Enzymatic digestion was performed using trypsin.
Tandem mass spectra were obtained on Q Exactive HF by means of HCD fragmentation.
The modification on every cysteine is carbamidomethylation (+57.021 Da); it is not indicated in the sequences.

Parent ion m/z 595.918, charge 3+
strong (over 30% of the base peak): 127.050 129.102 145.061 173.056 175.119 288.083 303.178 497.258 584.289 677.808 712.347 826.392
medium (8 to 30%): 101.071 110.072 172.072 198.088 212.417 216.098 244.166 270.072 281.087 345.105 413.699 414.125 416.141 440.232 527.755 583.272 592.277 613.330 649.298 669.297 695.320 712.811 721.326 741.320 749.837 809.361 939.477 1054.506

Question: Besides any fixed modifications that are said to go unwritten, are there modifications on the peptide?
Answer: Modifications to report: none.

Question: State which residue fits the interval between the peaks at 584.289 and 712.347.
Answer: A residue mass of 128.059, that of glutamine (Q), matches the observed gap of 128.058.

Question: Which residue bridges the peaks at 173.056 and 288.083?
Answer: The observed gap, 115.027, agrees with the residue mass of aspartate (D), 115.027.

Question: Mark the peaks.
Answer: 175.119 = y1 +R, 303.178 = y2 +Q, 440.232 = y3 +H, 497.258 = y4 +G, 584.289 = y5 +S, 712.347 = y6 +Q, 826.392 = y7 +N, 413.699 = y7++, 939.477 = y8 +I, 1054.506 = y9 +D, 527.755 = y9++, 592.277 = y10++ +E, 649.298 = y11++ +N, 677.808 = y12++ +G, 721.326 = y13++ +S, 749.837 = y14++ +G, 173.056 = b2 +DG, 288.083 = b3 +D, 345.105 = b4 +G, 695.320 = y6-NH3, 809.361 = y7-NH3, 583.272 = y10-H2O++, 669.297 = y12-NH3++, 712.811 = y13-NH3++, 741.320 = y14-NH3++, 270.072 = b3-H2O, 414.125 = b5-H2O, 145.061 = a2, 172.072 = int. GN, 198.088 = int. QS-H2O, 216.098 = int. QS, 416.141 = int. GNED, 101.071 = imm(Q), 110.072 = imm(H)

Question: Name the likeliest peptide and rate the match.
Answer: {"DGDGSGNEDINQSGHQR": "99%"}

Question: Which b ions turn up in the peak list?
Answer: b2, b3 and b4.